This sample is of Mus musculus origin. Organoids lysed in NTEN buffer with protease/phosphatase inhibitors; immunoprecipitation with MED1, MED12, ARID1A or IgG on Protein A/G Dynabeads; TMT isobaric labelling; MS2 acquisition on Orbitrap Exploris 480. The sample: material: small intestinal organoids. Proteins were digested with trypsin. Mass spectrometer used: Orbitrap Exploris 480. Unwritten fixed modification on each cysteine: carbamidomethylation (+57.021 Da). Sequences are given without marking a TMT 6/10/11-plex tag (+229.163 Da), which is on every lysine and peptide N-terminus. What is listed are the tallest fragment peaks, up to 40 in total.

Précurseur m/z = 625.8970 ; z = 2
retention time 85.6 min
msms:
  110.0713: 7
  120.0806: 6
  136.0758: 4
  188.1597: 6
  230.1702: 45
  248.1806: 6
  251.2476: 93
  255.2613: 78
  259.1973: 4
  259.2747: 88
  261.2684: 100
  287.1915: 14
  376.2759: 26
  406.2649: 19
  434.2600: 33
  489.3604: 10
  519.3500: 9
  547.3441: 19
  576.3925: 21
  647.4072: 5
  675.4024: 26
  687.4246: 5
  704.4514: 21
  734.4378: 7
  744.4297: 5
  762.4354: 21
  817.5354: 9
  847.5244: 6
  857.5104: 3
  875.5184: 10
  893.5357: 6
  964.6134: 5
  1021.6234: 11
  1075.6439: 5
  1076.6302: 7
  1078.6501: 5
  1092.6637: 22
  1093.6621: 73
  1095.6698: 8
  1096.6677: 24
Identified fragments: y1 +K at 376.2759 | y2 +L at 489.3604 | y3 +S at 576.3925 | y4 +Q at 704.4514 | y5 +I at 817.5354 | b1 +G at 287.1915 | b2 +F at 434.2600 | b3 +I at 547.3441 | b4 +Q at 675.4024 | b5 +S at 762.4354 | b6 +L at 875.5184 | y4-17 at 687.4246 | b5-18 at 744.4297 | b6-18 at 857.5104 | a1 at 259.1973 | a2 at 406.2649 | a3 at 519.3500 | a4 at 647.4072 | a5 at 734.4378 | a6 at 847.5244 | F immonium at 120.0806 | intact tag at 230.1702
Proposed peptides:
1) GFIQSLK	99%
Modifications: only the fixed ones
Elemental formula: C53[13C]8H101N11[15N]2O14
Calculated monoisotopic mass: 1249.7800 Da
Bonds covered: 6 of 6
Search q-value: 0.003
Protein's organism: Staphylococcus aureus
Specificity: one end was not made by the enzyme
Order not fixed by the main ion series: none